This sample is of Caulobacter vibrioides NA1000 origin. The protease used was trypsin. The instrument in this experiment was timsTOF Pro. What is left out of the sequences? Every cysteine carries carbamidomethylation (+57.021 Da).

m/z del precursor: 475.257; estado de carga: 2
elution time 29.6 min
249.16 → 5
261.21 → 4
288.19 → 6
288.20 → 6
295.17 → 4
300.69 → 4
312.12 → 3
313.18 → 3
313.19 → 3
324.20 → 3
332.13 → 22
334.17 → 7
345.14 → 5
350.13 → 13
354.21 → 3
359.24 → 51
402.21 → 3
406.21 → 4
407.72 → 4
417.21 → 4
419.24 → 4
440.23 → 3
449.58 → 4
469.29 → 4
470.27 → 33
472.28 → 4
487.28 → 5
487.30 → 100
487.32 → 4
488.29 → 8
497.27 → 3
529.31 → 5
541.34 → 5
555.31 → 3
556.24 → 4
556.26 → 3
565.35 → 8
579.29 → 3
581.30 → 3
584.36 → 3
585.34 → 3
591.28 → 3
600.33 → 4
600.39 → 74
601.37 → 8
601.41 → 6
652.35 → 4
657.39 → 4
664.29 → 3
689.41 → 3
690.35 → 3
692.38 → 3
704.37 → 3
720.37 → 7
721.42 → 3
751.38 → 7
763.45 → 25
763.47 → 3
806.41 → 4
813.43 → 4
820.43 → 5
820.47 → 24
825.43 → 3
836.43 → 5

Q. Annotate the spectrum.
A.
288.20 y2
359.24 y3
487.30 y4
600.39 y5
300.69 y5^2+
763.45 y6
820.47 y7
350.13 b3
591.28 b5
470.27 y4-NH3
332.13 b3-H2O

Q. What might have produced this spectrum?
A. EGYLQALR (secure)